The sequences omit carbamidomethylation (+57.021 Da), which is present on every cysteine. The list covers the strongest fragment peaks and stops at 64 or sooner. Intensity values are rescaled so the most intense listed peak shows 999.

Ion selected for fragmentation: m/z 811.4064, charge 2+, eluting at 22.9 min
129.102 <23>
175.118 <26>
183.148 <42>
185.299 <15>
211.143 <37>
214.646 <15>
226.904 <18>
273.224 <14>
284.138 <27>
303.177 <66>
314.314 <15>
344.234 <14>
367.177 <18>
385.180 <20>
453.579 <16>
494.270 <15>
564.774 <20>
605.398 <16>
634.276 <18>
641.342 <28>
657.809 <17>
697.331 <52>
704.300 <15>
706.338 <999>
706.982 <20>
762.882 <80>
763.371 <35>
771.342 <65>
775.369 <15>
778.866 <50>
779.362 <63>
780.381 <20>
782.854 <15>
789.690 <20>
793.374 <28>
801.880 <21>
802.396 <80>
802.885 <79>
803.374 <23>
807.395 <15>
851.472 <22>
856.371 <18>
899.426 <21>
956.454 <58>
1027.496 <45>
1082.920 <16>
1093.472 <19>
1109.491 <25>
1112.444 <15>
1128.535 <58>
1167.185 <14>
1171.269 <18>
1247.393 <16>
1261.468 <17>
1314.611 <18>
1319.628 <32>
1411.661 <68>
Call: PLPWTAGKHSEDGAR (near certain, 99%)
Mods: none | Calculated monoisotopic mass: 1620.8009 Da | Precursor neutral mass: 1620.798 Da | Stretches of unproven order: S10-D12, G13-A14
Ions assigned:
706.34 y13(2+)
802.40 precursor-18(2+)
762.88 y14(2+)
802.89 precursor-17(2+)
1411.66 y13
303.18 y3
771.34 y7
1128.54 y11
956.45 y9
697.33 y13-18(2+)
1027.50 y10
183.15 a2
211.14 b2
1319.63 b12
641.34 internal PWTAGK
284.14 internal PW
175.12 y1
851.47 b8
899.43 y8
564.77 y11(2+)
1314.61 y12
634.28 y6
657.81 y12(2+)
494.27 b4

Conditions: The sample: run type: standard. Fragmentation mode: HCD. Source: synthetic peptides.